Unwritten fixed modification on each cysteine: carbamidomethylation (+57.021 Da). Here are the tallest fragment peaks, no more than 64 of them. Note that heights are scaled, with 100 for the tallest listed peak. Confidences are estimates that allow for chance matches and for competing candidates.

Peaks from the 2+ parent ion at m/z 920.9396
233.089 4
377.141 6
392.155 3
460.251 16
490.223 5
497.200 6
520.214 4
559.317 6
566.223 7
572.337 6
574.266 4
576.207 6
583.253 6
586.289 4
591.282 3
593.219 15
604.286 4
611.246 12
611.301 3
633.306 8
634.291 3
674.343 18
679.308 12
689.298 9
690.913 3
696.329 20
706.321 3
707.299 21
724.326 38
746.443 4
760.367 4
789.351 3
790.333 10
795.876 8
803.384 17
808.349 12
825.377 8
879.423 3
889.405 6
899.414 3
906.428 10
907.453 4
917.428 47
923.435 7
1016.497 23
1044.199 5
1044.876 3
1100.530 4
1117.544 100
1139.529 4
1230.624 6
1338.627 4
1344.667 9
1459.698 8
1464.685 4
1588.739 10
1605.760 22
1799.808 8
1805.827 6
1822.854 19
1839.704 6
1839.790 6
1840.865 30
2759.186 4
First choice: SFFDNITVNEDVLDGR, secure
Mods: none
Monoisotopic mass: 1839.8639 Da
Share of listed intensity explained: 63%
Residues the ladder does not order: S1-F3, L13-R16
Labelled peaks:
233.089 4 none
377.141 6 int. FDN
392.155 3 none
460.251 16 y(4)
490.223 5 none
497.200 6 b(4)
520.214 4 none
559.317 6 y(5)
566.223 7 none
572.337 6 none
574.266 4 none
576.207 6 none
583.253 6 none
586.289 4 none
591.282 3 none
593.219 15 none
604.286 4 none
611.246 12 b(5)
611.301 3 none
633.306 8 none
634.291 3 none
674.343 18 y(6)
679.308 12 none
689.298 9 none
690.913 3 none
696.329 20 a(6)
706.321 3 b(6)-H2O
707.299 21 b(6)-NH3
724.326 38 b(6)
746.443 4 none
760.367 4 none
789.351 3 none
790.333 10 none
795.876 8 none
803.384 17 y(7)
808.349 12 b(7)-NH3
825.377 8 b(7)
879.423 3 none
889.405 6 none
899.414 3 y(8)-H2O
906.428 10 b(8)-H2O
907.453 4 none
917.428 47 y(8)
923.435 7 none
1016.497 23 y(9)
1044.199 5 none
1044.876 3 none
1100.530 4 none
1117.544 100 y(10)
1139.529 4 none
1230.624 6 y(11)
1338.627 4 none
1344.667 9 y(12)
1459.698 8 y(13)
1464.685 4 none
1588.739 10 y(14)-H2O
1605.760 22 none
1799.808 8 none
1805.827 6 none
1822.854 19 none
1839.704 6 none
1839.790 6 none
1840.865 30 prec
2759.186 4 none

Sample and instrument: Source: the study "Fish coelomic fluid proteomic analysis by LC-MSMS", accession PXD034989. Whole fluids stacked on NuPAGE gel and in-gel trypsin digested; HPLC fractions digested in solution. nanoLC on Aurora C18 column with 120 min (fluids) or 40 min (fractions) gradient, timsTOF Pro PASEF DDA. For digestion, trypsin was used. These spectra were measured on timsTOF Pro.